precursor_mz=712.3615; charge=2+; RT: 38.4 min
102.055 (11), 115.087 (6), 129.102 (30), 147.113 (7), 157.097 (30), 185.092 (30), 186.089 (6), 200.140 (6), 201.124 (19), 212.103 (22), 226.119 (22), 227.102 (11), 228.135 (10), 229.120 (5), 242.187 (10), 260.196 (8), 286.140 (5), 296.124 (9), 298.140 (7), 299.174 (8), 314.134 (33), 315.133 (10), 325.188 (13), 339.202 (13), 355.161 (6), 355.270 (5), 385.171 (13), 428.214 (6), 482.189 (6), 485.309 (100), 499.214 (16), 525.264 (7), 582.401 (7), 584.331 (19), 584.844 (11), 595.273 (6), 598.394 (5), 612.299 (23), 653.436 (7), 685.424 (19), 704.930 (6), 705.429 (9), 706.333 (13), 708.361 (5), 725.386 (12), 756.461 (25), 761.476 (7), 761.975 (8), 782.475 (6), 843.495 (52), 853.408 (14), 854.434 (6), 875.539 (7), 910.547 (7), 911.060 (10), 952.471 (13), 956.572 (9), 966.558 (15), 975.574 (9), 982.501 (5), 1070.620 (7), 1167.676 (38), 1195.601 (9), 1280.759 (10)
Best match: DIGSVVFPDAEFK
Probability: 90%
Competing matches: none close
Elemental formula: C66H98N14O21
Theoretical neutral mass: 1422.7031 Da
Share of listed intensity explained: 15%
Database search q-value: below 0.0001
Protein: Cytidylate kinase (cmk, F0RGJ0)
Location: 135-147
Taxon: Cellulophaga lytica
Measured neutral mass: 1422.708 Da
Marked peaks: [(102.055, "E immonium"), (129.102, "y1-H2O"), (147.113, "y1"), (201.124, "a2"), (229.120, "b2"), (286.140, "b3"), (355.161, "b4-H2O"), (706.333, "y6"), (853.408, "y7"), (952.471, "y8"), (1195.601, "y11")]
Looks chimeric with: SPEANIIKLPNISASIPQLK, 3+, precursor 711.75. Ions: b2 185.092, y2 260.196, b3 314.134, b4 385.171, y4 485.309, b5 499.214, y5 598.394, b6 612.299, y6 685.424, b7 725.386, y7 756.461, y8 843.495, y9 956.572, b9 966.558, y10 1070.620, y11 1167.676, y12 1280.759

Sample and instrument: Organisms in this study: Cellulophaga lytica and Pseudosulfitobacter pseudonitzschiae. Digestion was done with trypsin. Fragmentation by HCD; spectra measured on Orbitrap Exploris 480.